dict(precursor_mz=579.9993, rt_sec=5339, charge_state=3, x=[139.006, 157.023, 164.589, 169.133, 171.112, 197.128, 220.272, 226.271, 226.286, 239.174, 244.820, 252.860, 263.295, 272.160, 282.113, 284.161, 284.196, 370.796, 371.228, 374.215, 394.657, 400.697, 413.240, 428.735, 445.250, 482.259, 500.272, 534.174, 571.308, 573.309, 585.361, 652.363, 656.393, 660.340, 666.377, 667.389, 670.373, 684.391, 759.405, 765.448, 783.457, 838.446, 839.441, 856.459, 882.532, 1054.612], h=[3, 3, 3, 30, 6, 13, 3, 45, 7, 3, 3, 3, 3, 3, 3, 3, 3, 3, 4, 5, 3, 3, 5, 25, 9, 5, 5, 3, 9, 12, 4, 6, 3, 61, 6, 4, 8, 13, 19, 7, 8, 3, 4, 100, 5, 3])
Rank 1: LGLESLAVVPVSQAQAR
Certainty: confident
Modifications: none | Chemical formula: C76H132N22O24 | Calculated mass: 1736.9785 Da | Precursor error: -1.4 ppm | Intensity explained: 75% | Bond coverage: 12 of 16 | Source protein: RNA helicase (CHLRE_07g329150v5, A0A2K3DJQ8) | Residues: 434-450 | Neutral mass: 1736.976 Da | Order not shown by the fragments: L1-G2, L6-A7, Q15-R17
Interpreted peaks: 169.133 -> internal VP-CO | 171.112 -> b2 | 197.128 -> internal VP | 272.160 -> internal SLA | 284.161 -> internal PVS | 284.196 -> b3 | 371.228 -> internal SLAV | 374.215 -> y3 | 413.240 -> b4 | 428.735 -> y8^2 | 445.250 -> y4 | 482.259 -> b5-H2O | 500.272 -> b5 | 573.309 -> y5 | 656.393 -> a7 | 660.340 -> y6 | 666.377 -> b7-H2O | 684.391 -> b7 | 759.405 -> y7 | 765.448 -> b8-H2O | 783.457 -> b8 | 838.446 -> y8-H2O | 839.441 -> y8-NH3 | 856.459 -> y8 | 882.532 -> b9 | 1054.612 -> y10

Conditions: Species in the dataset: Synechocystis sp. PCC 6803 and Chlamydomonas reinhardtii. Sample details: extract: co-immunoprecipitation eluate, in-gel trypsin digest. The digest was prepared with trypsin. Ions fragmented via HCD.